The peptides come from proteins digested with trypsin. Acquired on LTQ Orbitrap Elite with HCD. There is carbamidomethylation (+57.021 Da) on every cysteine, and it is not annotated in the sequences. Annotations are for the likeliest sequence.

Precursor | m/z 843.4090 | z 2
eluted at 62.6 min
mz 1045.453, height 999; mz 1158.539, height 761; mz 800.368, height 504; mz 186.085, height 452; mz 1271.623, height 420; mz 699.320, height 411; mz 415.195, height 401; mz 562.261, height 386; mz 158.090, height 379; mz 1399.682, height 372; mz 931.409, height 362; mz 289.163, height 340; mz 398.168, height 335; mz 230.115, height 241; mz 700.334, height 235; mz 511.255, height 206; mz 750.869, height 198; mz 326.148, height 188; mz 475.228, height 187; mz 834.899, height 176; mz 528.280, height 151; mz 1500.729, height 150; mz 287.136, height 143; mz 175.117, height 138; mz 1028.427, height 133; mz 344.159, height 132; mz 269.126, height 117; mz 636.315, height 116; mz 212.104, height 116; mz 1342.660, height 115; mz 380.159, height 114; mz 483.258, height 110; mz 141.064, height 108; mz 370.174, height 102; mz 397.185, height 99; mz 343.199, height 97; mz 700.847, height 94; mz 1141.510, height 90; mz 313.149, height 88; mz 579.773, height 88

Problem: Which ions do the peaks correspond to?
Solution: y2 at 289.16, y4 at 475.23, y5 at 562.26, y6 at 699.32, y7 at 800.37, y8 at 931.41, y9 at 1045.45, y10 at 1158.54, y10(2+) at 579.77, y11 at 1271.62, y11(2+) at 636.32, y12 at 1342.66, y13 at 1399.68, y14 at 1500.73, y14(2+) at 750.87, b3 at 287.14, b4 at 344.16, b5 at 415.20, b6 at 528.28, y9-17 at 1028.43, y10-17 at 1141.51, b3-18 at 269.13, b4-18 at 326.15, b5-18 at 397.19, b5-17 at 398.17, b6-17 at 511.26, precursor-17(2+) at 834.90, internal-ATG-18 at 212.10, internal-ATG at 230.12, internal-TGAL at 343.20

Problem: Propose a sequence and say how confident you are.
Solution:
1. NATGALLNMTHSGENR	0.99